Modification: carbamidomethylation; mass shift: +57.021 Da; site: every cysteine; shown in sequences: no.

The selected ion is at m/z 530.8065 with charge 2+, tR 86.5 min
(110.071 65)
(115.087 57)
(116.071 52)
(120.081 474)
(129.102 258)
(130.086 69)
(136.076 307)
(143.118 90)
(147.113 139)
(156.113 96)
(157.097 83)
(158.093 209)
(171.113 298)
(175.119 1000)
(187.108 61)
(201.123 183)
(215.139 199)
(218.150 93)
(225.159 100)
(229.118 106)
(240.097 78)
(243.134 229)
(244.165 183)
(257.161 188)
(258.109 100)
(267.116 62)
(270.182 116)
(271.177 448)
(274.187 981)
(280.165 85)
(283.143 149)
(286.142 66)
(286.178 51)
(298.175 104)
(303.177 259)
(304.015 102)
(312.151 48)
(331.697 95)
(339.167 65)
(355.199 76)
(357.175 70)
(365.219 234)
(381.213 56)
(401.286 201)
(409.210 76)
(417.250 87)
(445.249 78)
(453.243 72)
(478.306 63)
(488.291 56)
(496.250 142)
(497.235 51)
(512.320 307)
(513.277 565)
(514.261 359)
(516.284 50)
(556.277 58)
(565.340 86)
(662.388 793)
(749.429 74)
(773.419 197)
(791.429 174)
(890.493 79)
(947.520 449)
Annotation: 147.11 (y1 +K); 218.15 (y2 +A); 365.22 (y3 +F); 478.31 (y4 +L); 565.34 (y5 +S); 662.39 (y6 +P); 331.70 (y6(2+)); 791.43 (y7 +E); 890.49 (y8 +V); 947.52 (y9 +G); 171.11 (b2 +IG); 270.18 (b3 +V); 129.10 (y1-H2O); 130.09 (y1-NH3); 201.12 (y2-NH3); 773.42 (y7-H2O); 381.21 (b4-H2O); 143.12 (a2); 280.17 (internal PSL-H2O); 286.14 (internal GVE); 298.18 (internal PSL); 516.28 (internal PSLFA); 120.08 (immonium F)
Peptide: IGVEPSLFAK, confident
Modified residues: none
Calculated mass: 1059.5964 Da
Species: Helicobacter cinaedi
Neutral mass: 1059.598 Da
Order taken from the database: none

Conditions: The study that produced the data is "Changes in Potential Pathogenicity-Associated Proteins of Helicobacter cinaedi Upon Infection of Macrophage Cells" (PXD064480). Material from Helicobacter cinaedi CCUG 18818 = ATCC BAA-847 was analysed. Digestion: trypsin. The instrument in this experiment was Q Exactive HF.